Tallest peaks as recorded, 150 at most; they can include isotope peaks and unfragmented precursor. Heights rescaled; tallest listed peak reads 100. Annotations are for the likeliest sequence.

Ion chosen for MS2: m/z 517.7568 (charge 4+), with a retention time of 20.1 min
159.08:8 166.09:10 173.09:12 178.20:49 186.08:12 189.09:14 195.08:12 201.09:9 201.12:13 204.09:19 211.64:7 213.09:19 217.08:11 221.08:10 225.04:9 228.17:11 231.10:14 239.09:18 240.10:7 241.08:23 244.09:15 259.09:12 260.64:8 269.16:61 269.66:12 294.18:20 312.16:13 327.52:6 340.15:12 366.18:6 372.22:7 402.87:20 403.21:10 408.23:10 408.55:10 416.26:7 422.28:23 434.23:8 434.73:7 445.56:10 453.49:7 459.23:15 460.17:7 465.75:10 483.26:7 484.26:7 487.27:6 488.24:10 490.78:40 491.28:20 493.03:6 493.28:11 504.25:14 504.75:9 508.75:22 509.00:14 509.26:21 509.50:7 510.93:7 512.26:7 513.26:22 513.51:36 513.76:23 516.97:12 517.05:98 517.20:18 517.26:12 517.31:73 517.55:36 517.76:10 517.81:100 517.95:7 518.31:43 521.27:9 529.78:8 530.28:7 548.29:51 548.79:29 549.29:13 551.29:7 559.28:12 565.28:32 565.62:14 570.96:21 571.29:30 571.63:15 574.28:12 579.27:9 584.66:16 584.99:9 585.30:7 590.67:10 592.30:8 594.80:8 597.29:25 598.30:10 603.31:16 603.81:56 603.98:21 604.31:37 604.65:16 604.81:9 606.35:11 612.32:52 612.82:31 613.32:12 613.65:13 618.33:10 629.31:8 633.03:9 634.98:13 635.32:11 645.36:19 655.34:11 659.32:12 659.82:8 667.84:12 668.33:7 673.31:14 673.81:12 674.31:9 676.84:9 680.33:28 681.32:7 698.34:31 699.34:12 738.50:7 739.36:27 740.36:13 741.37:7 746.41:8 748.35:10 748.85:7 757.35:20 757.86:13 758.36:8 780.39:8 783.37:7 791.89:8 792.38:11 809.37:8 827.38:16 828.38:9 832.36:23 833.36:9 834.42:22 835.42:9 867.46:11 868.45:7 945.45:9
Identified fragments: 166.09 = y1 | 211.64 = y3++ | 228.17 = VK internal | 231.10 = a2 | 241.08 = b2-H2O | 244.09 = QD internal | 259.09 = b2 | 260.64 = y4-NH3++ | 269.16 = y4++ | 269.66 = y4++ iso1 | 294.18 = y2 | 327.52 = y8+++ | 340.15 = b3-H2O | 372.22 = DKK internal | 408.55 = y10+++ | 422.28 = y3 | 434.23 = y7++ | 434.73 = y7++ iso1 | 488.24 = KETE internal | 490.78 = y8++ | 491.28 = y8++ iso1 | 513.26 = precursor-H2O++++ | 513.51 = precursor-NH3++++ | 513.76 = precursor-NH3++++ iso1 | 517.76 = precursor++++ | 548.29 = y9++ | 548.79 = y9++ iso1 | 549.29 = y9++ iso2 | 570.96 = y14+++ | 571.29 = y14+++ iso1 | 571.63 = y14+++ iso2 | 597.29 = b5-H2O | 598.30 = b5-H2O iso1 | 603.31 = y10-H2O++ | 603.81 = y10-NH3++ | 603.98 = y15+++ | 604.31 = y15+++ iso1 | 604.65 = y15+++ iso2 | 612.32 = y10++ | 612.82 = y10++ iso1 | 613.32 = y10++ iso2 | 634.98 = b16+++ | 635.32 = b16+++ iso1 | 667.84 = y11-H2O++ | 676.84 = y11++ | 698.34 = b6-H2O | 699.34 = b6-H2O iso1 | 739.36 = y6 | 740.36 = y6 iso1 | 741.37 = y6 iso2 | 757.35 = b13-H2O++ | 757.86 = b13-H2O++ iso1 | 758.36 = b13-H2O++ iso2 | 783.37 = y13-NH3++ | 791.89 = y13++ | 792.38 = y13++ iso1 | 827.38 = b7-H2O | 828.38 = b7-H2O iso1 | 867.46 = y7
Candidate: EEVKETEQDIKSDDKKF
Certainty: near certain
Also possible: none in contention
Modifications: none | Calculated monoisotopic mass: 2067.0008 Da | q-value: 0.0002 | From protein: Uncharacterized protein (LOC112291213, A0A2K1JGM8) | Residues: 556-572 | Organism: Physcomitrium patens | Residues whose order the peaks leave open: E5-T6, S12-D13

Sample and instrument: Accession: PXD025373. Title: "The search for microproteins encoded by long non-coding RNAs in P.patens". Sample from Physcomitrium patens. The sample: material: gametophore; extract: endogenous peptides. Enzyme: none (no digestion step). Acquisition: HCD on Q Exactive HF.